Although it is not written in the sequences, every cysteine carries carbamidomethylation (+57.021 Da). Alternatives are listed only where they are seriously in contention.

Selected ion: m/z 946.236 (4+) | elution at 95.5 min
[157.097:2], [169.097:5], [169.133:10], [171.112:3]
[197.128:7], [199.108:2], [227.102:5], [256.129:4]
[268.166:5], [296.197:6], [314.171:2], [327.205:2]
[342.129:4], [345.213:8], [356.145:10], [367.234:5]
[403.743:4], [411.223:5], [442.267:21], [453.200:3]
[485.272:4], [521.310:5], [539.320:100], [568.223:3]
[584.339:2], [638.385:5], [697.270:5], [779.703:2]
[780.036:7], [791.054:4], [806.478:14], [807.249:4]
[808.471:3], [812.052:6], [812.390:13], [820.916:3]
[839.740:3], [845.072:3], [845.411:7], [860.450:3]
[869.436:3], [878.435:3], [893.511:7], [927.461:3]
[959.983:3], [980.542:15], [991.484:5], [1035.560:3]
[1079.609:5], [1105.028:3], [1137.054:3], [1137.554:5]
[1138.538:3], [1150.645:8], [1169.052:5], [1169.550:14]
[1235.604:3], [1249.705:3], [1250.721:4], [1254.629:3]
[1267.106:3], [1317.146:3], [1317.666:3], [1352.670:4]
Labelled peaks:
539.320	y5+
442.267	y4+
980.542	y10+
806.478	y8+
812.390	b20+++ M+1
169.133	int. PV-CO
356.145	int. EPE
1150.645	y12+
345.213	y3+
893.511	y9+
197.128	int. PV
845.411	b21+++ M+1
812.052	b20+++
296.197	int. PVV
227.102	int. EP
697.270	int. PDEPEE
367.234	int. PVVA
169.097	int. PA
1079.609	y11+
268.166	int. PAV
521.310	y5-H2O+
991.484	b16++
638.385	y6+
1169.052	b19++
342.129	int. PDE
403.743	y8++
485.272	b4+
256.129	int. SPA
453.200	int. PEEP
1249.705	y13+
1267.106	b21++
845.072	b21+++
860.450	b7+
820.916	b13++
869.436	b14++
568.223	int. PDEPE
171.112	int. VA
199.108	int. PT
779.703	b19+++
327.205	y3-H2O+
584.339	b5+
Potential peptides: {"KLQDVFEM(ox)RFAKMPDEPEEPVVAVSSPAVPPPTK": "70%", "KLQDVFEMRFAKM(ox)PDEPEEPVVAVSSPAVPPPTK": "25%"}
The peaks do not settle the modification site.
Protein: Bromodomain-containing protein 4 (BRD4, O60885) | Protein positions: 445-478 | Taxon: Homo sapiens | Precursor neutral mass: 3780.915 Da

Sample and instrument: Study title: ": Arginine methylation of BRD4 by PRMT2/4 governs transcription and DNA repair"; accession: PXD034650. Sample from Homo sapiens. Conditions of this sample: strain: HEK293T; material: Myc-BRD4 immunoprecipitate gel band; genotype: overexpression of Myc-BRD4. Cleaved with trypsin. The measurements used Orbitrap Fusion Lumos as the mass spectrometer and HCD for fragmentation.